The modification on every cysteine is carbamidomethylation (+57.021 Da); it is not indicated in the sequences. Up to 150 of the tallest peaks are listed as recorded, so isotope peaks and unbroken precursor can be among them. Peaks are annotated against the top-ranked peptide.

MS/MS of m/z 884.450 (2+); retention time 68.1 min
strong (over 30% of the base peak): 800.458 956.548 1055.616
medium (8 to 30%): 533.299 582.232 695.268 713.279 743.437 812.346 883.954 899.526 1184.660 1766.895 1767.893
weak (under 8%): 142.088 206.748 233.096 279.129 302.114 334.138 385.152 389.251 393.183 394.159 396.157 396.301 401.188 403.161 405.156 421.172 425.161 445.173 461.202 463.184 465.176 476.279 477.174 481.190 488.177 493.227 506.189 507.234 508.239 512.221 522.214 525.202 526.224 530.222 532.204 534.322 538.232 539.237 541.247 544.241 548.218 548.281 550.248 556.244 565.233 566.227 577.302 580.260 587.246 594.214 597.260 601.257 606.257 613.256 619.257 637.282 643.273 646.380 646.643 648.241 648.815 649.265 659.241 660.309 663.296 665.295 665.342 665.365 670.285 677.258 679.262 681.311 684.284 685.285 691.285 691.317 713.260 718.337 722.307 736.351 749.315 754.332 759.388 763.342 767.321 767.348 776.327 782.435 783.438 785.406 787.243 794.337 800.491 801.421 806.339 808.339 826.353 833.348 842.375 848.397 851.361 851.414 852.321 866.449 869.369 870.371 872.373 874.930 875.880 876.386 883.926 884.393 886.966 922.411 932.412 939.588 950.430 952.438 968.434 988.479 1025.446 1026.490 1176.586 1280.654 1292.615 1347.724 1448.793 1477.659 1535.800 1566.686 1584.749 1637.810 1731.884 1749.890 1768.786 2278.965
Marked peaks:
mz,ion
389.251,y(3) +ITR
476.279,y(4) +S
533.299,y(5) +G
646.380,y(6) +L
743.437,y(7) +P
800.458,y(8) +G
899.526,y(9) +V
956.548,y(10) +G
1055.616,y(11) +V
1184.660,y(12) +E
1347.724,y(13) +Y
1535.800,y(15) +ST
233.096,b(2) +MT
421.172,b(4) +ST
713.279,b(6) +YE
812.346,b(7) +V
869.369,b(8) +G
968.434,b(9) +V
1292.615,b(13)
665.365,y(13)-H2O^2+
302.114,b(3)-H2O
403.161,b(4)-H2O
566.227,b(5)-H2O
695.268,b(6)-H2O
794.337,b(7)-H2O
851.361,b(8)-H2O
950.430,b(9)-H2O
685.285,a(6)
1767.893,parent
394.159,int TYE
481.190,int STYE
493.227,int TYEV
Proposed sequence: MTSTYEVGVGPLGSITR (confidence 99%)
Modifications: none
Backbone bonds with an ion: 12 of 16
Neutral mass: 1766.885 Da
Stretches of unproven order: M1-T2, S3-T4, I15-R17

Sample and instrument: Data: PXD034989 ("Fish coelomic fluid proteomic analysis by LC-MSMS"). Protein digestion was performed with trypsin. Instrument: timsTOF Pro.